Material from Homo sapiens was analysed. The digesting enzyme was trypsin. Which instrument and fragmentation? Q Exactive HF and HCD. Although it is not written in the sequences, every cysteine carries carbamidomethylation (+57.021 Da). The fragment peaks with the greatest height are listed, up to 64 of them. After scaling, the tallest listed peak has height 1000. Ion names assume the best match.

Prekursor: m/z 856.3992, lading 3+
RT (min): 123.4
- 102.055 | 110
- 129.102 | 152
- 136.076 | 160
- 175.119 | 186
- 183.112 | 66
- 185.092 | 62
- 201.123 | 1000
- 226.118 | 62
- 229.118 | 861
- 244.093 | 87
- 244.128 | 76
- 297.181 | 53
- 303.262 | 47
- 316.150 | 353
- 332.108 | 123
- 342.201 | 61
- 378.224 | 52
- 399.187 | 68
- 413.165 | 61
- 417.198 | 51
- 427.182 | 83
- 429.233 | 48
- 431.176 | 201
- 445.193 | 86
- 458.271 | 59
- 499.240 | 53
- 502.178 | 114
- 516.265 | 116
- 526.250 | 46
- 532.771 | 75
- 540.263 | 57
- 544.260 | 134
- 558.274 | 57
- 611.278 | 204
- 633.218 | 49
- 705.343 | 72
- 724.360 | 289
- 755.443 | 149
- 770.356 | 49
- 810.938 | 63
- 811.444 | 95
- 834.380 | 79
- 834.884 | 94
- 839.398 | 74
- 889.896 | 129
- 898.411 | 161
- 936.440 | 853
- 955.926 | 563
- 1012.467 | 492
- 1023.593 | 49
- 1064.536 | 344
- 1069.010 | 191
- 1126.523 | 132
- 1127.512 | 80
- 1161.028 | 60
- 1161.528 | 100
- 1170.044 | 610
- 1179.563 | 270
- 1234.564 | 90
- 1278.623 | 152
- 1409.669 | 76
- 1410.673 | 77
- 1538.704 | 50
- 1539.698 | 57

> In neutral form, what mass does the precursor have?
By the relation M = (m/z − 1.00728) × 3, M is 2566.176 Da.

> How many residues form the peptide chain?
Residues: 22.

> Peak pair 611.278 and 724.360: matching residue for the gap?
Gap: 113.082 | Match: leucine or isoleucine (L/I) | Residue mass: 113.084

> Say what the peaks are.
175.119 = y1; 611.278 = y5; 724.360 = y6; 936.440 = y8; 1064.536 = y9; 532.771 = y9^2; 1179.563 = y10; 1278.623 = y11; 1409.669 = y12; 705.343 = y12^2; 1538.704 = y13; 834.380 = y14^2; 898.411 = y15^2; 955.926 = y16^2; 1012.467 = y17^2; 1069.010 = y18^2; 1126.523 = y19^2; 1170.044 = y20^2; 1234.564 = y21^2; 229.118 = b2; 316.150 = b3; 431.176 = b4; 544.260 = b5; 889.896 = y15-NH3^2; 1161.028 = y20-H2O^2; 1161.528 = y20-NH3^2; 413.165 = b4-H2O; 526.250 = b5-H2O; 201.123 = a2; 516.265 = a5; 244.093 = DQ internal; 244.128 = DK internal; 332.108 = ESD internal; 342.201 = DLL internal; 429.233 = SDLL internal; 445.193 = ESDL internal; 502.178 = DQEE internal; 102.055 = imm E; 136.076 = imm Y; 834.884 = y14^2 M+1; 1410.673 = y12 M+1; 1539.698 = y13 M+1

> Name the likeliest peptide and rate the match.
VESDLLDQEEMVDKPDIGSYER
Estimated confidence: 99%
Not ruled out: nothing close

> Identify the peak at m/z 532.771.
The ion at m/z 532.771 is y9^2, corresponding to the last 9 residues (KPDIGSYER), charge 2+.